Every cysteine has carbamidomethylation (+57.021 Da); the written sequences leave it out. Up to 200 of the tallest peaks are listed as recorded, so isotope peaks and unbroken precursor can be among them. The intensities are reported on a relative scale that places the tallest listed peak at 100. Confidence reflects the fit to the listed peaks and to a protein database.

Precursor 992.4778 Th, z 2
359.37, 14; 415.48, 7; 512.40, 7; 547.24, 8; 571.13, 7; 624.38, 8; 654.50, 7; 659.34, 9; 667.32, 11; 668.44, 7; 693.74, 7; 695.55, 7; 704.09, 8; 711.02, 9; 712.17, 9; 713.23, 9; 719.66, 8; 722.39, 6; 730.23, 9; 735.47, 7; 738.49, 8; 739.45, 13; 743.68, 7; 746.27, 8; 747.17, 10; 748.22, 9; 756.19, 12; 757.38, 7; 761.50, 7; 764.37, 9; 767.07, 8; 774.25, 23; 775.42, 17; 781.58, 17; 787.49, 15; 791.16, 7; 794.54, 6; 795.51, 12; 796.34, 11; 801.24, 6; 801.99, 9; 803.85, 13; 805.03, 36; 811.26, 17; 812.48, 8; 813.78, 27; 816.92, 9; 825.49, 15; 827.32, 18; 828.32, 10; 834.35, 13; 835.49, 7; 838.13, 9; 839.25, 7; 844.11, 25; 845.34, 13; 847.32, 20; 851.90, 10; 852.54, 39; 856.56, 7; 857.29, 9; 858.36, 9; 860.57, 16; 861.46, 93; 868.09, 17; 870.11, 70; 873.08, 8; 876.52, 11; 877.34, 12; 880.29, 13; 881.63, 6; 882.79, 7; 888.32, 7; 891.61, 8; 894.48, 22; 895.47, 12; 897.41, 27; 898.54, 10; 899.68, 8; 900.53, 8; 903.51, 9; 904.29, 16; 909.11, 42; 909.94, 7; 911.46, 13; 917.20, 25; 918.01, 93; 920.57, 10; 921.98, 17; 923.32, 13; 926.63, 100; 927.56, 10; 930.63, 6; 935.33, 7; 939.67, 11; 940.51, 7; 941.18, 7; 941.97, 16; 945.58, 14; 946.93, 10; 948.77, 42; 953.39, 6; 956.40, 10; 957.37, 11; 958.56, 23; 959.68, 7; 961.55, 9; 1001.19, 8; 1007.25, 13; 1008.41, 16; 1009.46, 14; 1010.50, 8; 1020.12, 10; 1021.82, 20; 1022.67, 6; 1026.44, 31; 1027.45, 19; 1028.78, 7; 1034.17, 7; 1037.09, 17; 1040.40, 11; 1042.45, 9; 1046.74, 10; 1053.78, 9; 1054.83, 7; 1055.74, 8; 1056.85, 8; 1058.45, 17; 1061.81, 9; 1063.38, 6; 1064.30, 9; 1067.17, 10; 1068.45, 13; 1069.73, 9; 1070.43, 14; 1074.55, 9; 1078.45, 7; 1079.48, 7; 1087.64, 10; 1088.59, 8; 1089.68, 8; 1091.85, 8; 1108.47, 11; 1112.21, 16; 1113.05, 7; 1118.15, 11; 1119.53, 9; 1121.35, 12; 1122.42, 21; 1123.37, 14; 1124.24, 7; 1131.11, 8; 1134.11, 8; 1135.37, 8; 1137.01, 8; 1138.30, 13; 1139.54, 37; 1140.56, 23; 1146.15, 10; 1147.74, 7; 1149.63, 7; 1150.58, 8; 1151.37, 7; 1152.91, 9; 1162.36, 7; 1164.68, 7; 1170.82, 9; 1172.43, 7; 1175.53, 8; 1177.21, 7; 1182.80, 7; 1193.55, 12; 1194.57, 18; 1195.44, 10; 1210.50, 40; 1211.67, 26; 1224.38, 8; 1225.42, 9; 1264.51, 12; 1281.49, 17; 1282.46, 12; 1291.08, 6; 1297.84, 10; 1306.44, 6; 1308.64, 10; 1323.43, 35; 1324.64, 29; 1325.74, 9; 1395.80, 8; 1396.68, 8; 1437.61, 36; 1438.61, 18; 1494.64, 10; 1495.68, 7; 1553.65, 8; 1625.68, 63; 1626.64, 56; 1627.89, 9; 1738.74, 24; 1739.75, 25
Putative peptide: DSVESANAAIEHVNGMLLN
P(correct): 99%
Chemical formula: C82H134N24O31S
Calculated mass: 1982.9368 Da
Error: +2.2 ppm
Cleavages seen: 12 of 18
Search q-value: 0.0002
Protein: Polyadenylate-binding protein, cytoplasmic and nuclear (pab1, P31209)
Protein positions: 216-234
Annotation:
| m/z | ion |
|---|---|
| 547.24 | y5 |
| 571.13 | b6-H2O |
| 746.27 | a8 |
| 756.19 | b8-H2O |
| 774.25 | b8 |
| 827.32 | b9-H2O |
| 870.11 | b17 2+ |
| 897.41 | y8 |
| 898.54 | y8 13C |
| 926.63 | b18 2+ |
| 1008.41 | y9-H2O |
| 1026.44 | y9 |
| 1027.45 | y9 13C |
| 1070.43 | b11-NH3 |
| 1139.54 | y10 |
| 1140.56 | y10 13C |
| 1193.55 | y11-NH3 |
| 1210.50 | y11 |
| 1211.67 | y11 13C |
| 1323.43 | b13 |
| 1395.80 | y13 |
| 1396.68 | y13 13C |
| 1437.61 | b14 |
| 1438.61 | b14 13C |
| 1494.64 | b15 |
| 1495.68 | b15 13C |
| 1553.65 | y15 |
| 1625.68 | b16 |
| 1626.64 | b16 13C |
| 1738.74 | b17 |
| 1739.75 | b17 13C |

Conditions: The sample was prepared from Schizosaccharomyces pombe OY26. The sample: strain: oy26; material: whole cell lysate; extract: in-gel digest with AspN. Proteins were digested with Asp-N. Instrument = LTQ Orbitrap Elite; fragmentation = CID. Low-resolution MS/MS; allow 0.5 m/z on fragment masses.